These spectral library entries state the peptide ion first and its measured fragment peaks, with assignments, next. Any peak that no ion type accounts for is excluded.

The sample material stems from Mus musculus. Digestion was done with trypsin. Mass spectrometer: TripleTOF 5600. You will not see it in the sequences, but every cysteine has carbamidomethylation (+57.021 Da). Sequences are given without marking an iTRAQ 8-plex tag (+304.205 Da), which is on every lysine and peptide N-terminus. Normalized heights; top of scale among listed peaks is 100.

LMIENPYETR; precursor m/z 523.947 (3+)
(104.05,5%) "imm. M"
(136.08,9%) "imm. Y"
(158.09,10%) "y1-17"
(175.12,25%) "y1"
(233.13,14%) "internal PY-28"
(259.14,6%) "y2-17"
(261.12,8%) "internal PY"
(276.17,31%) "y2"
(305.21,20%) "tag ion"
(341.15,9%) "internal ENP"
(390.17,5%) "internal PYE"
(390.30,5%) "a1"
(405.21,13%) "y3"
(418.29,100%) "b1"
(521.34,16%) "a2"
(549.33,96%) "b2"
(568.27,19%) "y4"
(648.30,4%) "y5-17"
(662.43,19%) "b3"
(665.32,45%) "y5"
(762.34,5%) "y6-17"
(779.37,24%) "y6"
(791.46,16%) "b4"
(890.39,4%) "y7-18"
(905.51,7%) "b5"
(908.42,14%) "y7"
(1021.49,6%) "y8"
Confidence in the match: high, 99%

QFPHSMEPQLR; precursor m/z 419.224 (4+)
(110.07,84%) "imm. H"
(158.09,48%) "y1-17"
(175.12,100%) "y1"
(288.20,50%) "y2"
(305.21,27%) "tag ion"
(322.15,20%) "internal PHS"
(399.23,27%) "y3-17"
(405.27,22%) "a1"
(433.27,93%) "b1"
(451.25,24%) "b5^2+"
(513.31,59%) "y4"
(552.34,17%) "a2"
(580.34,61%) "b2"
(624.35,17%) "y5-18"
(860.43,18%) "y7"
Confidence in the match: high, 99%

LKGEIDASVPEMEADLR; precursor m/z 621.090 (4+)
(158.09,7%) "y1-17"
(159.08,4%) "internal AS"
(175.12,27%) "y1"
(187.07,4%) "internal GE"
(199.10,29%) "internal PE-28"
(201.12,5%) "internal ID-28"
(227.10,32%) "internal PE"
(229.12,4%) "internal ID"
(233.09,7%) "internal EM-28"
(261.09,8%) "internal EM"
(271.18,11%) "y2-17"
(288.20,100%) "y2"
(305.21,13%) "tag ion"
(358.14,6%) "internal PEM"
(390.30,6%) "a1"
(403.23,4%) "y3"
(418.29,24%) "b1"
(447.15,5%) "internal MEAD"
(474.27,15%) "y4"
(487.18,5%) "internal PEME"
(603.31,19%) "y5"
(619.37,4%) "internal KGE"
(673.25,9%) "internal PEMEAD"
(732.46,9%) "internal KGEI"
(734.35,65%) "y6"
(845.39,8%) "y7-18"
(850.59,15%) "b2"
(863.39,37%) "y7"
(907.60,7%) "b3"
(960.45,92%) "y8"
(1008.66,10%) "a4"
(1036.65,33%) "b4"
(1149.74,10%) "b5"
(1264.77,53%) "b6"
(1335.80,16%) "b7"
(1394.84,6%) "a8"
(1404.83,44%) "b8-18"
(1422.84,16%) "b8"
(1503.90,4%) "b9-18"
Confidence in the match: high, 99%

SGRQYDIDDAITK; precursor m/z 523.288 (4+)
(136.08,23%) "imm. Y"
(451.31,45%) "y1"
(552.35,58%) "y2"
(605.36,10%) "b3"
(716.38,14%) "b4-17"
(994.49,12%) "b6-17"
(1011.51,100%) "b6"
(1239.61,38%) "b8"
(1336.64,12%) "b9-18"
(1354.65,99%) "b9"
(1425.71,12%) "b10"
Confidence in the match: high, 99%

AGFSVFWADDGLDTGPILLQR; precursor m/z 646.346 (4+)
(175.12,100%) "y1"
(303.18,32%) "y2"
(376.25,71%) "b1"
(416.26,26%) "y3"
(433.27,52%) "b2"
(529.35,50%) "y4"
(552.34,25%) "a3"
(580.34,60%) "b3"
(649.36,64%) "y12^2+"
(667.37,93%) "b4"
(738.44,30%) "a5"
(739.47,44%) "y6"
(748.42,36%) "b5-18"
(766.44,52%) "b5"
(796.50,42%) "y7"
(885.51,32%) "a6"
(897.54,48%) "y8"
(913.51,54%) "b6"
(994.55,22%) "y9-18"
(1012.58,30%) "y9"
Confidence in the match: high, 99%

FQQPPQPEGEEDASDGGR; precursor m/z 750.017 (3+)
(158.09,22%) "y1-17"
(159.08,10%) "internal AS"
(175.12,23%) "y1"
(257.12,10%) "internal QQ"
(289.16,53%) "y3"
(323.17,53%) "internal QPP"
(424.29,18%) "a1"
(452.28,87%) "b1"
(491.22,20%) "y5"
(552.34,20%) "a2"
(562.25,52%) "y6"
(580.34,45%) "b2"
(609.74,13%) "y12^2+"
(677.28,27%) "y7"
(680.41,23%) "a3"
(691.37,11%) "b3-17"
(708.40,100%) "b3"
(806.33,25%) "y8"
(974.38,11%) "y10-18"
(992.39,64%) "y10"
(1002.56,10%) "a6"
(1030.56,22%) "b6"
(1121.42,37%) "y11"
(1218.49,70%) "y12"
(1329.54,13%) "y13-17"
(1540.64,19%) "y15"
Confidence in the match: high, 99%